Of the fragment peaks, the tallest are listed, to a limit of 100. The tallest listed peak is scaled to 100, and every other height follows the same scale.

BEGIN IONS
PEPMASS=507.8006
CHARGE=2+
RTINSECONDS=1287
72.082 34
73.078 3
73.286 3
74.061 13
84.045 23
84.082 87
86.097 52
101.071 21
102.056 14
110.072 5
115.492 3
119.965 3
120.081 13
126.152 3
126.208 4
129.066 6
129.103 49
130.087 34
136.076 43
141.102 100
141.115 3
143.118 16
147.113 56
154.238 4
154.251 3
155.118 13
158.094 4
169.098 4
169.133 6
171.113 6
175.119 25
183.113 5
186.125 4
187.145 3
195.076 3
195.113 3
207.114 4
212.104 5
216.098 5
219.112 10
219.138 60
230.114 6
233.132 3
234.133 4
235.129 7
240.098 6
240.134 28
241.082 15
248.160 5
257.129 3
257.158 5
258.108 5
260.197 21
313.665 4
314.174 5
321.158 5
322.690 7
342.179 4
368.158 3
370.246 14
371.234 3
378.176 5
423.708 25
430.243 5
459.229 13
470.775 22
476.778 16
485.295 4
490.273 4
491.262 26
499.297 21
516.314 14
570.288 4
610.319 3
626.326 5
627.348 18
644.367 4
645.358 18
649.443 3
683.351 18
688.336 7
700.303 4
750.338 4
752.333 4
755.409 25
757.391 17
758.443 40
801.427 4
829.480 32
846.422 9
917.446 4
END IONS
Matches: {"QKIEQQIK": 0.50, "QKLEQQIK": 0.50}
Leucine and isoleucine cannot be told apart here.
Identified fragments, assuming the first:
Imm-K-NH3 84.082
y1 147.113
Imm-L/I 86.097
y1-H2O 129.103
y6 758.443
y1-NH3 130.087
b2-NH3 240.134
b6 755.409
Imm-E-H2O 84.045
a1 101.071
y2 260.197
y5 645.358
b5 627.348
y4 516.314
Imm-E 102.056
b3 370.246
b5²⁺ 314.174
b2 257.158
b5-NH3 610.319
y3-NH3 371.234

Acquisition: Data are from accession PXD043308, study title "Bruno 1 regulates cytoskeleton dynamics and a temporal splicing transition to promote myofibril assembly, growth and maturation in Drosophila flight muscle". Source species: Drosophila melanogaster. The study examines how the CELF family RNA-binding protein Bruno 1 (Bru1) controls myofibril assembly, growth and maturation and a developmental splicing transition in Drosophila indirect flight muscle. Whole-proteome label-free mass spectrometry compared control (w1118) and bru1 mutant (bru1M2) flight muscle at 72 h after puparium formation and in 1-day adults, with 4 biological replicates per genotype, alongside mRNA-Seq. The sample: material: flight muscle. enzyme=trypsin. Instrument and fragmentation method: Q Exactive HF, HCD.